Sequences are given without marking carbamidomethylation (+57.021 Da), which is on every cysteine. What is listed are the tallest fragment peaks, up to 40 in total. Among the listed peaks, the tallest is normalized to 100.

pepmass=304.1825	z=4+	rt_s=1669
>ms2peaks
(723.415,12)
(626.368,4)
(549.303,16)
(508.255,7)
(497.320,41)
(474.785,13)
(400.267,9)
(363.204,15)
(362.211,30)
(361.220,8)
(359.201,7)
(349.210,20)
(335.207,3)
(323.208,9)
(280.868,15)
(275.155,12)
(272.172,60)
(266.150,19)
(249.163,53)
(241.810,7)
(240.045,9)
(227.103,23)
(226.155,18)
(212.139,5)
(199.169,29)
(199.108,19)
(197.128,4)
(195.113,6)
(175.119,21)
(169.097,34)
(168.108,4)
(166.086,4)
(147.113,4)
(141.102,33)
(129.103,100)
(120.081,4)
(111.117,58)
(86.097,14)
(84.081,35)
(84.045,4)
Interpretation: PAPPKPEPKPR
Certainty: 80%
Alternatives: PAPPKPEPRPK 20%
The evidence is split between these peptides.
Assignments (first sequence): y2 at 272.17, y4^2 at 249.16, y4 at 497.32, imm. K-NH3 at 84.08, b2 at 169.10, a2 at 141.10, y6^2 at 362.21, internal-PE at 227.10, y1 at 175.12, y9^3 at 349.21, internal-PE-CO at 199.11, b3 at 266.15, internal-PK at 226.16, internal-PPKPE at 549.30, b4 at 363.20, y8^2 at 474.79, y6 at 723.42, internal-PPK at 323.21, y3 at 400.27, b7^2 at 359.20, y6^3 at 241.81, internal-PP at 195.11, y5 at 626.37, imm. E-H2O at 84.05, a4 at 335.21

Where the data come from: Species: Homo sapiens. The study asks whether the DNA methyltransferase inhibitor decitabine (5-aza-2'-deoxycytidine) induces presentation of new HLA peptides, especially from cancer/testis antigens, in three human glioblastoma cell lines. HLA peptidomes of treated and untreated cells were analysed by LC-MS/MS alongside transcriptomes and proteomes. The sample: material: glioblastoma cell line cells. These are HCD spectra.